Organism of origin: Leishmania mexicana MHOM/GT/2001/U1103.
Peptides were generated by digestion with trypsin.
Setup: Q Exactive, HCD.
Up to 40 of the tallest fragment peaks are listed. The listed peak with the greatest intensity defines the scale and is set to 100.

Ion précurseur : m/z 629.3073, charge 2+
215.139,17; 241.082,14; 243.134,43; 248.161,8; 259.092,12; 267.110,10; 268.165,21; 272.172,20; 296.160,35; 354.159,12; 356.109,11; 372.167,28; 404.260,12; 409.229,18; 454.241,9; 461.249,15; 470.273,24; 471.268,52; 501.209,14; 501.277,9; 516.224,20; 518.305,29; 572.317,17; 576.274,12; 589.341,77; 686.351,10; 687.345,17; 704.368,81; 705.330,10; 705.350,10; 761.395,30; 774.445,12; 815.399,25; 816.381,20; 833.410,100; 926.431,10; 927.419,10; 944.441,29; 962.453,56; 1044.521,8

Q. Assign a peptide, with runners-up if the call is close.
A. [-17.0265]-QALEEDANRTK (confidence 99%)

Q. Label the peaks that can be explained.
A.
y7	833.410
y6	704.368
y5	589.341
y8	962.453
int(LE)	243.134
b3	296.160
y8-H2O	944.441
y4	518.305
y7-H2O	815.399
a3	268.165
y7-NH3	816.381
y5-NH3	572.317
y6-NH3	687.345
int(LE-CO)	215.139
int(EE-H2O)	241.082
int(EE)	259.092
y3	404.260
y6-H2O	686.351
y4-NH3	501.277
y2	248.161